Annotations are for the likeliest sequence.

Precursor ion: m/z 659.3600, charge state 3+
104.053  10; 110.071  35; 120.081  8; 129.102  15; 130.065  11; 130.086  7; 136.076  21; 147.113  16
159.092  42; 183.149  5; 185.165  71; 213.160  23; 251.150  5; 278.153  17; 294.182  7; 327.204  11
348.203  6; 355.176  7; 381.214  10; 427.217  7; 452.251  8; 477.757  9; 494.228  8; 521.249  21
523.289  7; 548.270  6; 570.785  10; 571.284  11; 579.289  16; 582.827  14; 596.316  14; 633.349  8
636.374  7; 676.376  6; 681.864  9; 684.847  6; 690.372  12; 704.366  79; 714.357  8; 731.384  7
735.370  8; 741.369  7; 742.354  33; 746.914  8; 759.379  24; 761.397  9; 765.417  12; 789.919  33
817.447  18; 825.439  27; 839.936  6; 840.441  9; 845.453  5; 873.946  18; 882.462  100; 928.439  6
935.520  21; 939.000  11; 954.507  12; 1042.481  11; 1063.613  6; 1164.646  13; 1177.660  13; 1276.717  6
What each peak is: Imm-M = 104.05, Imm-F = 120.08, y1-18 = 129.10, y1-17 = 130.09, y1 = 147.11, a2 = 185.17, b2 = 213.16, y2 = 294.18, b3 = 327.20, y3 = 381.21, y4 = 452.25, y5 = 523.29, y6 = 636.37, y7 = 765.42, y15^2 = 789.92, y16^2 = 825.44, y17-17^2 = 873.95, y17^2 = 882.46, y9 = 935.52, y18^2 = 939.00, y10 = 1063.61, y11 = 1177.66, y12 = 1276.72
Candidate peptides:
  VINAGNMVNKGIELAASFK | 99%
Modified residues: none | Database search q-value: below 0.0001 | From protein: TonB-dependent receptor plug (Celly_2491, F0RI27) | Residues: 736-754 | Organism: Cellulophaga lytica | Measured neutral mass: 1975.058 Da | Residues the ladder does not order: G5-M7, G11-I12

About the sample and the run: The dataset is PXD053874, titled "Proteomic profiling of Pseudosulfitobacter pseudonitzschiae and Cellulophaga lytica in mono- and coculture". Organisms in this study: Cellulophaga lytica and Pseudosulfitobacter pseudonitzschiae. Recorded for this sample: material: cells from agar colonies; medium: RMAR agar (1.2% agar). Proteolytic enzyme: trypsin. Acquisition: HCD on Orbitrap Exploris 480.